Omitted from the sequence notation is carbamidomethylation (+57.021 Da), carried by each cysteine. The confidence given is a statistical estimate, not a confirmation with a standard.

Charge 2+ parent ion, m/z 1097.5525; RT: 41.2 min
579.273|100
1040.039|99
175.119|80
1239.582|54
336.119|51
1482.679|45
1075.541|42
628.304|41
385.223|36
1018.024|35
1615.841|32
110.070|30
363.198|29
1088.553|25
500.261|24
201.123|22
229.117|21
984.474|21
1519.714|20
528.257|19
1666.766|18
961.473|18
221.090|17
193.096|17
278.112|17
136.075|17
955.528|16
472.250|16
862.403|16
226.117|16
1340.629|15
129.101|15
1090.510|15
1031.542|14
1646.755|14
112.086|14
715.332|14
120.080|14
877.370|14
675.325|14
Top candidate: DLRSPLTATPTFVTDSESTR, 0.90
Modified residues: none; Molecular formula: C93H152N26O35; Matched intensity: 52%; Order taken from the database: P5-A8, P10-D15, S16-E17, S18-T19
Fragment ions: y1 = 175.12, y3 = 363.20, y5 = 579.27, y11 = 1239.58, y12 = 1340.63, y19++ = 1040.04, b2 = 229.12, b3 = 385.22, b4 = 472.25, b9 = 955.53, b15 = 1615.84, y19-NH3++ = 1031.54, a2 = 201.12, parent-H2O++ = 1088.55, imm(R-NH3) = 112.09, imm(F) = 120.08

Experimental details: Experimental condition: run type: standard. Peptide fragmentation: HCD. These are synthetic peptides, not a digest.